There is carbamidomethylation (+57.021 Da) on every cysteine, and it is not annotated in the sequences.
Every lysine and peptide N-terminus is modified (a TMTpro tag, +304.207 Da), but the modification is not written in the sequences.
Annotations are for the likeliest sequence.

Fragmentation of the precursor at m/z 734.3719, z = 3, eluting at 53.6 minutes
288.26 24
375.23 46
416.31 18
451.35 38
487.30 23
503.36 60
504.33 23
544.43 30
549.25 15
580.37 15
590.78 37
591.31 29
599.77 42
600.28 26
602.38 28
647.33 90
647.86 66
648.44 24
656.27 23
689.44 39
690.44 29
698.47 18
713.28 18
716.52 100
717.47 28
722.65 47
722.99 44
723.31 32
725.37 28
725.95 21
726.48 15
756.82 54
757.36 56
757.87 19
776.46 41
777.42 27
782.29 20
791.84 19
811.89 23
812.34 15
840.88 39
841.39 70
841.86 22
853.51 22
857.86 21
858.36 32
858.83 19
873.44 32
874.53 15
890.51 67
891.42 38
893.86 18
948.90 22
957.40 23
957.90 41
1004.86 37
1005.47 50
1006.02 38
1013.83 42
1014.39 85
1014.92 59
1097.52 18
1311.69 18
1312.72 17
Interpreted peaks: 288.26 -> y2+, 375.23 -> y3+, 503.36 -> y4+, 504.33 -> y4+ M+1, 549.25 -> b7++, 590.78 -> b8-H2O++, 599.77 -> b8++, 602.38 -> y5+, 647.33 -> b9-H2O++, 656.27 -> b9++, 689.44 -> y6+, 713.28 -> b10++, 725.37 -> b4+, 757.36 -> b11++, 776.46 -> y7+, 777.42 -> y7+ M+1, 853.51 -> b5+, 890.51 -> y8+, 891.42 -> y8+ M+1, 957.90 -> b15++, 1014.39 -> b16++, 1097.52 -> b7+, 1311.69 -> b9+, 1312.72 -> b9+ M+1
Ranking:
- TSTMQDETLNSSVQSIR (99%)
Calculated mass: 2200.0966 Da; Precursor error: -1.2 ppm; Bond coverage: 12 of 16; Protein match: ETS-related transcription factor Elf-1 (ELF1, P32519); Species: Homo sapiens; Residues the ladder does not order: T1-M4, D6-E7

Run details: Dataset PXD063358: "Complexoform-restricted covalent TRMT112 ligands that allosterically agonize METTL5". Sample: Homo sapiens. Conditions of this sample: strain: Ramos; material: cells; extract: streptavidin enrichment of probe-labelled proteins (protein-directed ABPP); method: TMT multiplex, MS3, Orbitrap; multiplexed conditions: DMSO or competitors FWG-1A, FWG-1B, FWG-2A, FWG-2B (50 µM, 3 h) followed by alkyne probes FWG-3A, FWG-3B, FWG-4A, FWG-4B (10 µM, 1 h); fraction: 05. Enzymatic digestion was performed using trypsin. Method used for fragmentation: CID. Fragment masses are of low resolution, good to about 0.5 m/z.